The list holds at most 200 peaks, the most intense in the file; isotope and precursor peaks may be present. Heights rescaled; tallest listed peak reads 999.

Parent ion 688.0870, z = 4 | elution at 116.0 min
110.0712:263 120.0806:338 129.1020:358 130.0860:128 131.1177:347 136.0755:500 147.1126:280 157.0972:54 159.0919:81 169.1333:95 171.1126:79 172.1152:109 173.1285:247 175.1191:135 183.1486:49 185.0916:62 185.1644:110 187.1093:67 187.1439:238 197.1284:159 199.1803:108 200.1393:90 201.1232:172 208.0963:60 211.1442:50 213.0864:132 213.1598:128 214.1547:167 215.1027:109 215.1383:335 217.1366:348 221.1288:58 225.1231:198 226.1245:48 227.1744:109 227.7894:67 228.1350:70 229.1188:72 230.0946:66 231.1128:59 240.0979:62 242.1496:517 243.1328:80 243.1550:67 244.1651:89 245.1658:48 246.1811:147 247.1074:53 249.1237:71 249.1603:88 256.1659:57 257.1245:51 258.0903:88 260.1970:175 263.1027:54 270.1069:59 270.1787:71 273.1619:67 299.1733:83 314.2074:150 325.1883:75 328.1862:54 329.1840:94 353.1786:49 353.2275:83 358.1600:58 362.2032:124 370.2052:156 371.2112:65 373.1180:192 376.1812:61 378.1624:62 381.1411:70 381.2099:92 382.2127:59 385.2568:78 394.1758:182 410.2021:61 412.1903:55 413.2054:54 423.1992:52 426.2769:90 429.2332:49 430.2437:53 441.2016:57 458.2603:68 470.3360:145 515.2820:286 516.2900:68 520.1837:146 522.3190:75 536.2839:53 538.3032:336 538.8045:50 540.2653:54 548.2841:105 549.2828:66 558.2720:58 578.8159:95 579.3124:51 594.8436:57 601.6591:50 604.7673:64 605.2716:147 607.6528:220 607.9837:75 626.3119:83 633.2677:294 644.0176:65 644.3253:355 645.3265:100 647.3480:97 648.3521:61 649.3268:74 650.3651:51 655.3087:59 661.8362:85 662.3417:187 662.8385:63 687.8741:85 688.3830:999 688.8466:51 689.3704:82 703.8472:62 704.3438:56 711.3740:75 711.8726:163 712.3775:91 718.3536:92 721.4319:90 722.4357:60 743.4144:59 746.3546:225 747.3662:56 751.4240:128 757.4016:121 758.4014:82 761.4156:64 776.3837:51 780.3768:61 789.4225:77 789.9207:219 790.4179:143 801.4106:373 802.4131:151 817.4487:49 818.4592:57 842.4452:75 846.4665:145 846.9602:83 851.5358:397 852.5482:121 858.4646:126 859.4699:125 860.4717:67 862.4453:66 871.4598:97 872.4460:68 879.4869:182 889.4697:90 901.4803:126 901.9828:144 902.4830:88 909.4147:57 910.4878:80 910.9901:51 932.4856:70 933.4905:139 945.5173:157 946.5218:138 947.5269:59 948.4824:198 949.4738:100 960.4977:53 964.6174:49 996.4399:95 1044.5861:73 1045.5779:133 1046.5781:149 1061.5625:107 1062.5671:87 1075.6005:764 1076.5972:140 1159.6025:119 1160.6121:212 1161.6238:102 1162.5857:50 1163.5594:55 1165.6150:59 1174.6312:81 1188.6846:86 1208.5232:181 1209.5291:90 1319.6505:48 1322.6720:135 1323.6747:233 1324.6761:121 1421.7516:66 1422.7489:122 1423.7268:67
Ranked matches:
1. VDLETPSLDVHMESPDINIEGPDVK (confidence 90%)
Mods: none | Precursor mass error: +0.9 ppm | Bond coverage: 10 of 24 | Source protein: AHNAK nucleoprotein (Ahnak, E9Q616) | Location: 4727-4751 | Organism: Mus musculus | Residues the ladder does not order: V1-D2, E4-T5, P6-I17, P22-D23
Labelled peaks:
147.1126: y1
246.1811: y2
458.2603: y4
515.2820: y5
644.3253: y6
757.4016: y7
871.4598: y8
215.1027: b2
328.1862: b3
558.2720: b5
129.1020: y1-H2O
130.0860: y1-NH3
626.3119: y6-H2O
370.2052: y7-H2O^2+
540.2653: b5-H2O
187.1093: a2
110.0712: H immonium
516.2900: y5 M+1
645.3265: y6 M+1
758.4014: y7 M+1
Probably co-isolated: SIQLDGLVWGASK (2+), giving b2 201.1232, b3 329.1840, y4 362.2032, y5 548.2841, y6 647.3480, y9 932.4856

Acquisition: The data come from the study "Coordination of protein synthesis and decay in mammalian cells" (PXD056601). Sample: Mus musculus. Protein cleavage by trypsin. These are HCD spectra acquired on Orbitrap Exploris 480.